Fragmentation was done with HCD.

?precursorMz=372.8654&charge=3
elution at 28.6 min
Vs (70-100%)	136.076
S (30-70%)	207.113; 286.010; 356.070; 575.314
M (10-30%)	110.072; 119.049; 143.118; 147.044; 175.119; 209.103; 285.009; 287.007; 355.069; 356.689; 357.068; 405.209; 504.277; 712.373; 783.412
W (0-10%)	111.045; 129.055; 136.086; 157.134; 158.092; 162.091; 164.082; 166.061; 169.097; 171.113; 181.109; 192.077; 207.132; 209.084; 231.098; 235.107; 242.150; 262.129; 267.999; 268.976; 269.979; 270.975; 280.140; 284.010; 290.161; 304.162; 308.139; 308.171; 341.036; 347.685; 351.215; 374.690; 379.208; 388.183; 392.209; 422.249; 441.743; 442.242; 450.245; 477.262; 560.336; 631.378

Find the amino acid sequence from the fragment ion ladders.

Precursor (3+) at m/z 372.8654: neutral mass 1115.574 Da.

Starting from water plus a proton (19.018), the y series reads from the C-terminus:
y1 175.119: +156.101 = R
y2 304.162: +129.043 = E
y4 504.277: +200.115 = a gap that may be L/I + S, or T + V (this step gives no order)
y5 575.314: +71.037 = A
y7 783.412: +208.098 = a gap that may be A + H (this step gives no order)
The whole peptide (MH+) lies 333.17 above the last y ion, matching an unassigned stretch

Here is the b series, read from the N-terminus and starting from a proton (1.007):
b2 235.107: +234.100 = a gap that may be A + Y, or F + S, or H + P (this step gives no order)
b4 405.209: +170.102 = a gap that may be A + V, or G + L/I (this step gives no order)
b? 712.373: +307.164 = an unassigned stretch
The gap from the last b ion to the whole peptide (MH+, less water) is 386.20, which corresponds to an unassigned stretch

Given the precursor mass, the b ion at 235.107 and the y ion at 783.412 break bonds that are 99.07 apart: V
Given the precursor mass, the b ion at 405.209 and the y ion at 783.412 break bonds that are 71.03 apart: A
Given the precursor mass, the b ion at 405.209 and the y ion at 575.314 break bonds that are 137.07 apart: H
Given the precursor mass, the b ion at 712.373 and the y ion at 504.277 break bonds that are 99.06 apart: V
Given the precursor mass, the b ion at 712.373 and the y ion at 304.162 break bonds that are 101.05 apart: T

Partial sequence: {234.100}VAHAVTER.

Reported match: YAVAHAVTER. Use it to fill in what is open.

Gap 234.100 -> YA (234.100)
Its calculated mass is 1115.572 Da, and the precursor gives 1115.574.

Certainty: near certain, 99%
Peak assignments:
- immonium Y, 136.076
- y5, 575.314
- a2, 207.113
- y4, 504.277
- int(AH), 209.103
- b7^2, 356.689
- immonium H, 110.072
- y1, 175.119
- int(AV-CO), 143.118
- b7, 712.373
- y7, 783.412
- b4, 405.209
- int(AV), 171.113
- int(VAH), 308.171
- y7^2, 392.209
- int(AH-CO), 181.109
- b2, 235.107
- int(AHA), 280.140
- int(AVAH), 379.208
- y3-NH3, 388.183
- y9^2, 477.262
- y8^2, 441.743
- y1-NH3, 158.092
- int(AVA), 242.150
- b7-H2O^2, 347.685
- int(TE), 231.098
- y2, 304.162